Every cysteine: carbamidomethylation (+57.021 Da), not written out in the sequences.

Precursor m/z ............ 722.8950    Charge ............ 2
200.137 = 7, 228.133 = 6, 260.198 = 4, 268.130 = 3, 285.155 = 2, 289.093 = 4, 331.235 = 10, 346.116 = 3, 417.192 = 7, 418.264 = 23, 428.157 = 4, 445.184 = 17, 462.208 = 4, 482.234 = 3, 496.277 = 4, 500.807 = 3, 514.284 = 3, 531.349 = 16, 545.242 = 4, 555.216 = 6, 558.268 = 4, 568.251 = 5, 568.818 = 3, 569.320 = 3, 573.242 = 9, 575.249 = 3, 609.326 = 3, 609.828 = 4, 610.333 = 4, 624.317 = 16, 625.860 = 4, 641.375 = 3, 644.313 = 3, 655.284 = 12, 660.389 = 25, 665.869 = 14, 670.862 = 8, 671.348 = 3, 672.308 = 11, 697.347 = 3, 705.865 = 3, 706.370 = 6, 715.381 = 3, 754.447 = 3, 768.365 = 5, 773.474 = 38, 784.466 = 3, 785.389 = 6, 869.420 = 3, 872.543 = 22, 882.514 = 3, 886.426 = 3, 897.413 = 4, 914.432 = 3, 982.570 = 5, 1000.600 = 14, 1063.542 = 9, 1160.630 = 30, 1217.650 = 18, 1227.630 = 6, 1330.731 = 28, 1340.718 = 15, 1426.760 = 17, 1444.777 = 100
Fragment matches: y2 +LK = 260.20 | y3 +A = 331.24 | y4 +S = 418.26 | y5 +I = 531.35 | y6 +E = 660.39 | y7 +L = 773.47 | y8 +V = 872.54 | y9 +Q = 1000.60 | y9^2 = 500.81 | y10 +C = 1160.63 | y11 +G = 1217.65 | y11^2 = 609.33 | y12 +L = 1330.73 | y12^2 = 665.87 | b2 +NL = 228.13 | b3 +G = 285.16 | b4 +C = 445.18 | b5 +Q = 573.24 | b6 +V = 672.31 | b7 +L = 785.39 | b8 +E = 914.43 | b3-NH3 = 268.13 | b4-NH3 = 428.16 | b6-NH3 = 655.28 | b7-NH3 = 768.37 | b8-NH3 = 897.41 | a2 = 200.14 | a4 = 417.19 | a6 = 644.31 | parent = 1444.78 | int. CQ = 289.09 | int. GCQ = 346.12 | y11^2+i = 609.83 | y11^2+2i = 610.33
Sequence: NLGCQVLEISALK, 99%
Precursor error: -0.1 ppm | Taxon: Akkermansia muciniphila | Precursor neutral mass: 1443.775 Da

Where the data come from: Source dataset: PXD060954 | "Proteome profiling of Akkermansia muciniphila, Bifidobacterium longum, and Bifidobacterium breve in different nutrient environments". The origin of the sample is Akkermansia muciniphila ATCC BAA-835. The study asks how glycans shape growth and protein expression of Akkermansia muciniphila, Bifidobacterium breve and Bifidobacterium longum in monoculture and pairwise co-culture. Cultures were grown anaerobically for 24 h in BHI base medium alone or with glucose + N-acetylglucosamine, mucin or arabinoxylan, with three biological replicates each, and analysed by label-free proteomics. Sample details: strain: ATCC BAA-835; treatment: monoculture; medium: BHI base medium; material: cell pellet; time: 24 h. Protein cleavage by trypsin. The mass spectrometer was timsTOF Pro.